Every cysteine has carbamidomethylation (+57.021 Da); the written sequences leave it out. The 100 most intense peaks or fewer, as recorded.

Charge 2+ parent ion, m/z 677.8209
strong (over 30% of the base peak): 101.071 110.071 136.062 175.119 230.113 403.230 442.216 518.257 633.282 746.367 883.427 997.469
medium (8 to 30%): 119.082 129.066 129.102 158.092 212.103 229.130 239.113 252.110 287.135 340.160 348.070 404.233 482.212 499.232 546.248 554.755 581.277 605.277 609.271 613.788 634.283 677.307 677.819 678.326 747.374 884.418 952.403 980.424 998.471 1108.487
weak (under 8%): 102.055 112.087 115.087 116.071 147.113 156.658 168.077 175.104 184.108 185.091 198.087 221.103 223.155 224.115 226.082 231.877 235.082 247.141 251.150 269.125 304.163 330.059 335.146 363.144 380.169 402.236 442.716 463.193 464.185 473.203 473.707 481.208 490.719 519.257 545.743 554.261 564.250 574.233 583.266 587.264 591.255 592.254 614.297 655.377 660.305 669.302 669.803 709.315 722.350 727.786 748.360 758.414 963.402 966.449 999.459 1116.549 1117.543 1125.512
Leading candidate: GATQNHLDDVER
Reliability: 99%
PTMs: none | Theoretical neutral mass: 1353.6273 Da | Share of listed intensity explained: 74% | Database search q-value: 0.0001 | Order not shown by the fragments: G1-A2
Fragment assignments:
a2: 101.071
immonium E: 102.055
immonium H: 110.071
immonium R-NH3: 112.087
b2: 129.066
y1-NH3: 158.092
y1: 175.119
b3-H2O: 212.103
int HL-CO: 223.155
int NH-CO: 224.115
b3: 230.113
int HL: 251.150
int NH: 252.110
y2-NH3: 287.135
y2: 304.163
b4-H2O: 340.160
int QNH: 380.169
y3: 403.230
y3 13C: 404.233
y7 2+: 442.216
y7 2+ 13C: 442.716
y8-NH3 2+: 490.719
y8 2+: 499.232
y4: 518.257
y4 13C: 519.257
y9-H2O 2+: 554.261
y9-NH3 2+: 554.755
a6: 581.277
b6-H2O: 591.255
b6-NH3: 592.254
y10-NH3 2+: 605.277
b6: 609.271
y10 2+: 613.788
y5: 633.282
y5 13C: 634.283
parent-NH3 2+: 669.302
parent-NH3 2+ 13C: 669.803
parent 2+: 677.819
parent 2+ 13C: 678.326
b7: 722.350
y6: 746.367
y6 13C: 747.374
y7: 883.427
b9: 952.403
y8: 997.469
y8 13C: 998.471
y9-NH3: 1108.487
y9: 1125.512

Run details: The sample originates from Neurospora crassa. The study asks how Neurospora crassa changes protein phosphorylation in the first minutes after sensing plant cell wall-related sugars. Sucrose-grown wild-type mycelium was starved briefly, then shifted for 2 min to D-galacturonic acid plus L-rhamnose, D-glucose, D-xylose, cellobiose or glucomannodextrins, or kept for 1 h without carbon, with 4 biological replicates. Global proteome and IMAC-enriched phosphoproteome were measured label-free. The sample: strain: FGSC 2489; genotype: wild type; medium: Vogel's salts, pre-grown on 2% sucrose; treatment: glucomannodextrins; dose: 2 mM; time: 2 minute. Proteins were cut into peptides with trypsin. Spectrometer: Q Exactive.